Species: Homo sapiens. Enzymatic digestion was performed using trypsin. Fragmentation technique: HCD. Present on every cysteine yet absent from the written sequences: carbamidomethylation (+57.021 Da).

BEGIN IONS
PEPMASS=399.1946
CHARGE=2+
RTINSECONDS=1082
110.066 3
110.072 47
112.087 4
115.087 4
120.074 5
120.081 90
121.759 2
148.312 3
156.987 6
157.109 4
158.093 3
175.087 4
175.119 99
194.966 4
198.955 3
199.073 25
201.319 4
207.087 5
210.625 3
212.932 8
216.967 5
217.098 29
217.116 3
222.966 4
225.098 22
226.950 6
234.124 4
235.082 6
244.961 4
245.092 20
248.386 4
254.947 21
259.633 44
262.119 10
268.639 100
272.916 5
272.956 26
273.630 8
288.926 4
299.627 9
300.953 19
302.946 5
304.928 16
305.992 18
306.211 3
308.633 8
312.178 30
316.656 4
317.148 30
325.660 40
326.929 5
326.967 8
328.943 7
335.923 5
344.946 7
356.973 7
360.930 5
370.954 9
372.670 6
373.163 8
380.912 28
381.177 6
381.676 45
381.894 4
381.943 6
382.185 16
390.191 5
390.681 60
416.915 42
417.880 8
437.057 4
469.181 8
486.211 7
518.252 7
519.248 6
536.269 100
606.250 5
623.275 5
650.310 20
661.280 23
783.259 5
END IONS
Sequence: FNHSHR
Posterior probability: 45%
Other contenders: none in contention
Measured neutral mass: 796.375 Da
Peak annotations:
y(1)+	175.119
y(2)+	312.178
y(4)+	536.269
y(4)++	268.639
y(5)+	650.310
y(5)++	325.660
b(2)+	262.119
b(4)+	486.211
b(5)+	623.275
y(1)-H2O+	157.109
y(1)-NH3+	158.093
y(3)-NH3+	382.185
y(4)-NH3+	519.248
y(4)-H2O++	259.633
y(5)-H2O++	316.656
y(5)-NH3++	317.148
b(2)-NH3+	245.092
b(4)-NH3+	469.181
a(2)+	234.124
precursor-H2O++	390.191
precursor-NH3++	390.681
int HS-H2O	207.087
int HS	225.098
imm H	110.072
imm R-NH3	112.087
imm F	120.081